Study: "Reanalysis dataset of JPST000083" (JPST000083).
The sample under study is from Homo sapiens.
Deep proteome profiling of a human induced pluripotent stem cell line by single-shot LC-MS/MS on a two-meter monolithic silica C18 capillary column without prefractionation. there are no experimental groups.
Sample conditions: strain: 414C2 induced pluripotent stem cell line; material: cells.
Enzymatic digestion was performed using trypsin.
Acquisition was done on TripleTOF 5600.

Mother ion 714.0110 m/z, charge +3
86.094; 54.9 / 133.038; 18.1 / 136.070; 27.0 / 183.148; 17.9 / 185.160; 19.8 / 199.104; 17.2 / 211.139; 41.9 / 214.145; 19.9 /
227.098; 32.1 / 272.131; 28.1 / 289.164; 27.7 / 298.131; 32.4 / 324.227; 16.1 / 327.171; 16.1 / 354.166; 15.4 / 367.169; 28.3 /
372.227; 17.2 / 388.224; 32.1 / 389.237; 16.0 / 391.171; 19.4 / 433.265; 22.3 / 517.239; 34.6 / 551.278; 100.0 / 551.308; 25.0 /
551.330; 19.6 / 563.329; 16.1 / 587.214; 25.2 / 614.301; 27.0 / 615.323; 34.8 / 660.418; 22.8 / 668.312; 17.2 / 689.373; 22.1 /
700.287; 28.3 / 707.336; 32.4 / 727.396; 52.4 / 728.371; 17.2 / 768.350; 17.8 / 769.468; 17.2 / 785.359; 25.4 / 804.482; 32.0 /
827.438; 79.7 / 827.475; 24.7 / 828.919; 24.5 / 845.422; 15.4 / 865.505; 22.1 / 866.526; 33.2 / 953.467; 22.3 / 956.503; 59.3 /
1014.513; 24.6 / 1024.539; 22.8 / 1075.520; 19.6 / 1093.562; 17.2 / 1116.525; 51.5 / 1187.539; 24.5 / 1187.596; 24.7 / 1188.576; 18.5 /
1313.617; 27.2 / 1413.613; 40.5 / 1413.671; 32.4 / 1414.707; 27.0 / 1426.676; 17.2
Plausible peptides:
* IVSGC(+57.02)PLPEAC(+57.02)ELYYVNR [0.99]
Formula: C94H146N24O29S2; Matched intensity: 30%; Cleavages seen: 9 of 17; Measured neutral mass: 2139.011 Da
Fragment matches: 289.164 -> y2; 388.224 -> y3; 827.438 -> y6; 1116.525 -> y8; 1187.539 -> y9; 1413.671 -> y11; 707.336 -> y11 2+; 517.239 -> b5; 614.301 -> b6; 953.467 -> b9; 1426.676 -> b13; 272.131 -> y2-NH3; 587.214 -> int PEAC(+57.02)E; 668.312 -> int PLPEAC(+57.02); 86.094 -> imm. L/I